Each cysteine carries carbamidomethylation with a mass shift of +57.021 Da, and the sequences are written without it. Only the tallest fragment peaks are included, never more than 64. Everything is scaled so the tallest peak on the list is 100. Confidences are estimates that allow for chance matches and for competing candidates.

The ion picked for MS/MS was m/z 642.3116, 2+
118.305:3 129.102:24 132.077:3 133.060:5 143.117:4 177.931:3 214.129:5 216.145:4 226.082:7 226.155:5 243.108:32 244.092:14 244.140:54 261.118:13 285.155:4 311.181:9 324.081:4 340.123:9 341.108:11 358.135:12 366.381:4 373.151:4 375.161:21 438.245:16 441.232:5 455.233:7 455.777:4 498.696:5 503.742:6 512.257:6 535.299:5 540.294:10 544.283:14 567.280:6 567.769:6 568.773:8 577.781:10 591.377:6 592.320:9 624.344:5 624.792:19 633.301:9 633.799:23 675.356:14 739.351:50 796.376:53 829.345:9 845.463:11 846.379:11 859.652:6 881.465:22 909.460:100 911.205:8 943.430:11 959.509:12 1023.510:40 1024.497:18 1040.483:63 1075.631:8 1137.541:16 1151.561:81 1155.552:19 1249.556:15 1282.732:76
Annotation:
- y1, 133.060
- a2, 216.145
- y2-H2O, 243.108
- y2-NH3, 244.092
- b2, 244.140
- y2, 261.118
- int(GLN), 285.155
- y3-NH3, 358.135
- y3, 375.161
- b4, 438.245
- b9²⁺, 455.233
- b10-NH3²⁺, 503.742
- b10²⁺, 512.257
- b5, 535.299
- b11-H2O²⁺, 567.280
- b11-NH3²⁺, 567.769
- b6, 592.320
- precursor-H2O²⁺, 633.301
- precursor-NH3²⁺, 633.799
- b7-CH4SO, 675.356
- b7, 739.351
- b8, 796.376
- y8-NH3, 829.345
- b9-CH4SO, 845.463
- y8, 846.379
- a9, 881.465
- b9, 909.460
- y9, 943.430
- b10-CH4SO, 959.509
- b10, 1023.510
- y10, 1040.483
- b11, 1151.561
Putative peptide: RSPPPGM[Oxidation]GLNQN (99%)
Elemental formula: C52H86N18O18S
Theoretical neutral mass: 1282.6088 Da
Cleavages seen: 10 of 11
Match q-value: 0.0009
Neutral mass: 1282.609 Da

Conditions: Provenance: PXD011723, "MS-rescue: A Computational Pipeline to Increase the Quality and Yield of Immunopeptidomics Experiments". Sample origin: Homo sapiens. Immunopeptidomics of the Jurkat T-cell leukemia line, in which HLA class I peptides were isolated after cell lysis with different detergents at concentrations above or below their critical micelle concentration. The data serve to test a computational pipeline that refines peptide-spectrum assignment using the HLA allele binding specificities of the cell line. The workflow contained no protease digestion step. What were the spectra measured on? Orbitrap Fusion Lumos.